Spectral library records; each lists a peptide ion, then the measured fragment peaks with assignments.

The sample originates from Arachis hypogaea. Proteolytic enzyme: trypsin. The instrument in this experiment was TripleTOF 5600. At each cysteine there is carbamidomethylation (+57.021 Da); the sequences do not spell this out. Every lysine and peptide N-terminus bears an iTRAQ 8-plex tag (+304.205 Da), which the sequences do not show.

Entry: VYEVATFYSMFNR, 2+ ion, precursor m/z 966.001
(136.080 0.100)|(143.102 0.136)|(143.111 0.126)|(145.107 0.213)|(159.107 0.097)|(163.114 0.145)|(175.122 0.126) (y1+)|(183.151 0.145)|(201.184 0.378)|(203.182 0.116)
(211.145 0.171)|(219.199 0.313)|(255.083 0.135)|(255.100 0.135)|(257.095 0.097)|(259.095 0.545)|(259.107 0.175)|(304.242 0.077)|(305.213 0.284) (tag ion)|(333.154 0.101)
(343.198 0.086)|(376.293 0.165) (a1+)|(402.179 0.096)|(403.194 0.101)|(403.278 0.079)|(404.259 0.087)|(404.281 1.000) (b1+)|(418.292 0.106)|(418.310 0.087)|(419.216 0.087)
(420.237 0.094)|(429.198 0.115)|(434.269 0.106)|(440.205 0.083)|(451.293 0.116)|(451.315 0.398)|(469.227 0.134)|(476.225 0.125)|(529.269 0.077)|(531.376 0.105)
(537.263 0.078)|(539.339 0.172) (a2+)|(548.357 0.110)|(550.353 0.109)|(550.377 0.107)|(550.400 0.119)|(552.366 0.099)|(567.298 0.096)|(567.338 0.154) (b2+)|(599.273 0.087)
(604.383 0.077)|(605.368 0.111)|(614.406 0.096)|(645.320 0.108)|(647.357 0.078)|(669.378 0.086)|(680.406 0.087)|(696.380 0.184) (b3+)|(698.362 0.091)|(713.497 0.160)
(722.342 0.094)|(732.402 0.092)|(737.462 0.078)|(781.450 0.155)|(792.509 0.127)|(795.446 0.145) (b4+)|(821.433 0.080)|(822.477 0.098)|(826.581 0.086)|(828.410 0.079)
(831.560 0.077)|(837.473 0.134)|(852.495 0.080)|(856.387 0.108)|(866.504 0.077) (b5+)|(867.499 0.120)|(869.433 0.086)|(879.443 0.079)|(906.446 0.120)|(928.492 0.086)
(949.476 0.118)|(949.524 0.109) (b6-H2O+)|(957.470 0.087) (precursor-NH3++)|(971.532 0.082)|(990.576 0.082)|(996.488 0.101)|(1019.568 0.086)|(1063.571 0.098)|(1065.451 0.105)|(1065.491 0.087) (y8+)
(1131.679 0.146)|(1136.460 0.105)|(1136.523 0.242) (y9+)|(1178.657 0.079)|(1236.551 0.087)|(1240.591 0.077)|(1297.155 0.096)|(1364.589 0.183)|(1365.655 0.106)|(2214.139 0.081)
Est. probability: 0.99